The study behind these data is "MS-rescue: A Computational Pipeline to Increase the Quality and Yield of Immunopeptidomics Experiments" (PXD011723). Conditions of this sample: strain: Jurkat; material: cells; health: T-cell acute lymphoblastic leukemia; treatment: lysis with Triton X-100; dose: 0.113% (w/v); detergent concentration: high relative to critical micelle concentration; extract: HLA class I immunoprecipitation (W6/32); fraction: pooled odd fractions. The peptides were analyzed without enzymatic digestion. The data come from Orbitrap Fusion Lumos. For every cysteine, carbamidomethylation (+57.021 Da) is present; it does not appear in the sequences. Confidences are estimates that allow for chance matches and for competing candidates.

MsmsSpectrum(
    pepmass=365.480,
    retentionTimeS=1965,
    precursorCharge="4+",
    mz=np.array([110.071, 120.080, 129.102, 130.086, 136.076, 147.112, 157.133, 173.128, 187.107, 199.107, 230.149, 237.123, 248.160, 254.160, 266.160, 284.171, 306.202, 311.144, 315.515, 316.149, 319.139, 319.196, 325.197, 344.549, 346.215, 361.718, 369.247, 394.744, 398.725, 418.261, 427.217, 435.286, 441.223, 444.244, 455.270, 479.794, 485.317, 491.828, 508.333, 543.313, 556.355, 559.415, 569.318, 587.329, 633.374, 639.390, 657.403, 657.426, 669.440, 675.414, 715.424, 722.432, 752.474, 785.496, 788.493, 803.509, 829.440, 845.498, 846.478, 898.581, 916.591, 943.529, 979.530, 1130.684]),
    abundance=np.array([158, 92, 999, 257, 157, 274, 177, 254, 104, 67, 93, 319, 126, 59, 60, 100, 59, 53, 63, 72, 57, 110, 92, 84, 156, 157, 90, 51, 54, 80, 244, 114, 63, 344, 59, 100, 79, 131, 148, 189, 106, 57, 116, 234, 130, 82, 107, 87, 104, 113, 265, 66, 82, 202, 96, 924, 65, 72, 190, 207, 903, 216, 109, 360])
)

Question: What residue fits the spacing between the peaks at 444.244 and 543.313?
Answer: Here the gap is 99.069, a match for valine (V) with its residue mass of 99.068.

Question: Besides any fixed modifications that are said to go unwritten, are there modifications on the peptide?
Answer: No, none.

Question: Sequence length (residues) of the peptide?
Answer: Number of residues: 13.

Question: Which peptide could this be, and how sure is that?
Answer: KTVDVLSRKLATK
Estimated confidence: 99%

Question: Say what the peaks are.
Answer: 129.102 -> y1-H2O, 130.086 -> y1-NH3, 147.112 -> y1, 230.149 -> b2, 248.160 -> y2, 306.202 -> y8+++, 316.149 -> TVD internal, 319.196 -> y3, 427.217 -> b4-NH3, 444.244 -> b4, 485.317 -> LSRK internal, 508.333 -> y9++, 543.313 -> b5, 785.496 -> y7-H2O, 803.509 -> y7, 898.581 -> y8-H2O, 916.591 -> y8, 1130.684 -> y10

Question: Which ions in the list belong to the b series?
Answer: b2, b4 and b5.

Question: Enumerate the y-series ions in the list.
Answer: y1, y2, y3, y7, y8, y9 and y10.

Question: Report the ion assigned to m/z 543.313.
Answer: The signal at m/z 543.313 is annotated b5: the first 5 residues (KTVDV), charge 1+.

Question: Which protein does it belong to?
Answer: Cell division cycle 7-related protein kinase (CDC7, O00311), residues 312 to 324.